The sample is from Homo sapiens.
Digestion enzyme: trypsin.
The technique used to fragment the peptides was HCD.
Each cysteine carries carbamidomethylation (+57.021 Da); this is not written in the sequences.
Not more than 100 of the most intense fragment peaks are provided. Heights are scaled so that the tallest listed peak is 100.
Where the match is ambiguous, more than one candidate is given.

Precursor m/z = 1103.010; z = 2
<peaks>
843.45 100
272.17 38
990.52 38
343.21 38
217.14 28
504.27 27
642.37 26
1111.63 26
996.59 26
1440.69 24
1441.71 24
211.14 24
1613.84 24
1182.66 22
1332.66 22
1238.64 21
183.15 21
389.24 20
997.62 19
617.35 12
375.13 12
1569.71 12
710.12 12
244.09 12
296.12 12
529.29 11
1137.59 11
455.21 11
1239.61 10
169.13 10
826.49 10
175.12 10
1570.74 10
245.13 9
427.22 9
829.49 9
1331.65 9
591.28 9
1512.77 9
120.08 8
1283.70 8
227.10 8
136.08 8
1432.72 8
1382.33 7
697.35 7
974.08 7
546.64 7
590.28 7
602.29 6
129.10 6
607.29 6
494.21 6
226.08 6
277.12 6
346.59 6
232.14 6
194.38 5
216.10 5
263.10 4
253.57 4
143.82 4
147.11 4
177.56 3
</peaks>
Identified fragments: 147.11 is y(1); 389.24 is y(3); 504.27 is y(4); 617.35 is y(5); 843.45 is y(7); 990.52 is y(8); 1137.59 is y(9); 1238.64 is y(10); 1440.69 is y(12); 1569.71 is y(13); 245.13 is b(2); 129.10 is y(1)-H2O; 217.14 is a(2); 375.13 is int(MQD); 455.21 is int(PEID); 120.08 is imm(F)
Peptide candidates: {"IMQDFESDTFFPEIDLEK at M+1": "90%"}
Modified residues: none; Calculated monoisotopic mass: 2203.0031 Da; Cleavages seen: 11 of 17; Residues whose order the peaks leave open: I1-M2, Q3-F5, S7-D8, P12-E13, L16-E17